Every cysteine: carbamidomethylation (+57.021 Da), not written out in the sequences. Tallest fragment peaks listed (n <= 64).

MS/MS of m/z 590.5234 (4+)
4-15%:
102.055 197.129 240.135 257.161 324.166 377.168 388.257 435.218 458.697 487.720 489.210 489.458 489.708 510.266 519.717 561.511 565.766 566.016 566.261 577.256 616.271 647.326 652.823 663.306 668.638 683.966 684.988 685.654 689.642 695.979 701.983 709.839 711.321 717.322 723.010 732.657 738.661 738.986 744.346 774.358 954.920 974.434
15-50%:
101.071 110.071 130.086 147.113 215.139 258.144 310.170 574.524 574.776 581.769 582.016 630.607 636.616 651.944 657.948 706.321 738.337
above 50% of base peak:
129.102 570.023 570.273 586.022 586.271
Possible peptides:
1) ELERHM(ox)EDYHTDRQDIQK: 0.90
Modifications: oxidation on M6 | Calculated mass: 2358.0659 Da | Precursor error: -0.6 ppm | Explained intensity: 51% | Cleavages seen: 7 of 17 | From protein: Rho guanine nucleotide exchange factor 7 (ARHGEF7, Q14155) | Position in protein: 419-436 | Taxon: Homo sapiens | Observed mass: 2358.064 Da | Residues whose order the peaks leave open: E1-L2, R4-M6, Y9-D15, I16-Q17
Fragment annotation: 101.071 Imm-Q, 102.055 a1+, 110.071 Imm-H, 129.102 y1-H2O+, 130.086 y1-NH3+, 147.113 y1+, 215.139 a2+, 257.161 y2-H2O+, 258.144 y2-NH3+, 324.166 b5-H2O++, 388.257 y3+, 435.218 y10+++, 510.266 b4-H2O+, 519.717 b8-H2O++, 574.524 prec-CH4SO++++, 574.776 prec-CH4SO++++ 13C, 586.022 prec-H2O++++, 586.271 prec-NH3++++, 647.326 b5-H2O+, 657.948 b15+++, 663.306 y15+++, 706.321 y16+++, 709.839 y11++, 774.358 y12++

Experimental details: The material is from Homo sapiens. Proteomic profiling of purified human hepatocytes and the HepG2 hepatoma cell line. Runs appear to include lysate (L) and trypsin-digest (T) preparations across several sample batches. Experimental condition: method: Q Exactive, LC-MS/MS. The digest was prepared with trypsin. Fragmentation | HCD.